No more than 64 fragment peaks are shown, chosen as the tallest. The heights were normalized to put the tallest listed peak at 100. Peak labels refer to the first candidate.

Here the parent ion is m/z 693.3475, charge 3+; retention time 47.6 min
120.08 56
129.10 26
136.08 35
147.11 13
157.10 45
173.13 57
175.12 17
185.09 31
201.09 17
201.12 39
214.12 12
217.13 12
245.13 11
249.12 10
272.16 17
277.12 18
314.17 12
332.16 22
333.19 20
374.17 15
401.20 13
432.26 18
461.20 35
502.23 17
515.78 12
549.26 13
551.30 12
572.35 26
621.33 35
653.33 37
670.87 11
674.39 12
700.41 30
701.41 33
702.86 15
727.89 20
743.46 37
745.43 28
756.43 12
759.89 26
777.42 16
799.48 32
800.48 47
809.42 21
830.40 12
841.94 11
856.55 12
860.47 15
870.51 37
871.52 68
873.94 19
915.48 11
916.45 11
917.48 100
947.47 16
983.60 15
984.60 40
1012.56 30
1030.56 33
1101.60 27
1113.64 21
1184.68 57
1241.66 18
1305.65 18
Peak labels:
917.48 → y9
120.08 → immonium F
157.10 → a2
653.33 → y13++
621.33 → y13-CH4SO++
461.20 → b4
1030.56 → y10
185.09 → b2
745.43 → y7
1101.60 → y11
759.89 → y15++
332.16 → b3
809.42 → y16++
333.19 → y3
727.89 → y15-CH4SO++
873.94 → y17++
277.12 → int. FE
1305.65 → y13
1241.66 → y13-CH4SO
432.26 → y4
175.12 → y1
777.42 → y16-CH4SO++
947.47 → y18++
374.17 → int. PFE
702.86 → y14++
830.40 → b8
214.12 → int. VN
515.78 → y10++
217.13 → int. PF-CO
551.30 → y11++
674.39 → y6
915.48 → y18-CH4SO++
841.94 → y17-CH4SO++
670.87 → y14-CH4SO++
245.13 → int. PF
249.12 → int. FE-CO
Match: SPFEVNVGM(ox)ALGDANKVSAR
Conf.: 99%
Lower-ranked matches: none close
Mods: oxidation on M9
Molecular formula: C88H144N26O30S
Theoretical neutral mass: 2077.0262 Da
Mass error: -2.7 ppm
Precursor neutral mass: 2077.021 Da
Residues the ladder does not order: S1-P2, G12-D13, N15-K16, S18-A19
Likely co-fragmented peptide: TVAELAVQGNLLR (2+), giving b2 201.12, b3 272.16, b4 401.20, y5 572.35, y6 700.41, y7 799.48, y8 870.51, y9 983.60

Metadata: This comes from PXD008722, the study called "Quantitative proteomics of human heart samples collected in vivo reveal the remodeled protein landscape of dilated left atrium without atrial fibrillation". Material from Homo sapiens was analysed. Experimental condition: material: right atrium biopsy; clinical group: mitral valve regurgitation; fraction: 12. Proteins were subjected to digestion with trypsin. MS/MS on Q Exactive, fragmentation by HCD.